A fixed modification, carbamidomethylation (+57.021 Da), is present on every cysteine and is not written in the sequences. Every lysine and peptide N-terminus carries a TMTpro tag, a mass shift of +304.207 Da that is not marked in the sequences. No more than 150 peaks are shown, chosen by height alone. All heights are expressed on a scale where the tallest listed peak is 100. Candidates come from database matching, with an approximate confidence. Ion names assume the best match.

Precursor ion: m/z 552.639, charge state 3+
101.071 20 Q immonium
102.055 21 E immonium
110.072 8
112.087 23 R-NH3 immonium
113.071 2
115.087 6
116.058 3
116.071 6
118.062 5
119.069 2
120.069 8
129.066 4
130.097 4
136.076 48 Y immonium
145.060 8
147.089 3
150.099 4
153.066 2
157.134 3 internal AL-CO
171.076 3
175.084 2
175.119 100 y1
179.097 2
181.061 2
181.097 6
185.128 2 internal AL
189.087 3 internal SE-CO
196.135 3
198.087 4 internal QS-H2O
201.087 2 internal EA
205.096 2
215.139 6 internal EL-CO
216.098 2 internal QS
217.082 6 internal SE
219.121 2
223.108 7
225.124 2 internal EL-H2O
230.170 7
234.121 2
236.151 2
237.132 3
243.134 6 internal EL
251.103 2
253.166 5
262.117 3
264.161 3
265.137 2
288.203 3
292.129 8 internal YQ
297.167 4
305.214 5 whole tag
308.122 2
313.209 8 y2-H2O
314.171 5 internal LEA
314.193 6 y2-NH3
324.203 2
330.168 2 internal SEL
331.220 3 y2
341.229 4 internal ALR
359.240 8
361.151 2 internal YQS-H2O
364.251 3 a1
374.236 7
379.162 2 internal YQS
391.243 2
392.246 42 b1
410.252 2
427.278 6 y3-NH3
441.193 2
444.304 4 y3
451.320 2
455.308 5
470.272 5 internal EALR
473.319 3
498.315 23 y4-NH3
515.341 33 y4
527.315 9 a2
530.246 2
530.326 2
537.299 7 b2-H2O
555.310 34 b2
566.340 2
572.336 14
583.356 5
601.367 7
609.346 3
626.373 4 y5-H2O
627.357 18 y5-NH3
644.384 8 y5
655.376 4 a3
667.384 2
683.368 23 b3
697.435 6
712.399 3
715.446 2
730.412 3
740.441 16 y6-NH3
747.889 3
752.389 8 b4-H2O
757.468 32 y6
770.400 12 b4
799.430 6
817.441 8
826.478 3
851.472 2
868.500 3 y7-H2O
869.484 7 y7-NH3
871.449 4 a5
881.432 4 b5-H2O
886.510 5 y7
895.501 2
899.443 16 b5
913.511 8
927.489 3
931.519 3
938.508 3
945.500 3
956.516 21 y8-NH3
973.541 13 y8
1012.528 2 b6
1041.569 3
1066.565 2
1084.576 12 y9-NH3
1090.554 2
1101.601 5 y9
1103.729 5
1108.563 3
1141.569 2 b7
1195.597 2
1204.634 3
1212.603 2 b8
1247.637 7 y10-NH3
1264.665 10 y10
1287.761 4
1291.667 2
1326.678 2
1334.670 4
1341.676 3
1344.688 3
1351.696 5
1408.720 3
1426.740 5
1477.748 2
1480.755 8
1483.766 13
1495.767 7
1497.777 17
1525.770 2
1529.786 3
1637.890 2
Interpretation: SYQSELEALRR 0.99
Mods: only the fixed ones
Calculated monoisotopic mass: 1654.8963 Da
Cleavages seen: 10 of 10
From protein: Periplakin (PPL, O60437)
Position in protein: 1211-1221
Species: Homo sapiens
Residues whose order the peaks leave open: none

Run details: Sampled organism(s): Homo sapiens. Secretome or cell samples prepared by SP3 with trypsin/LysC digestion, TMT or TMTpro labelling, and high-pH reversed-phase fractionation. Nano-LC C18 (50 cm) separation, data-dependent HCD on Q Exactive or Orbitrap Fusion Lumos. The proteins had been digested by trypsin.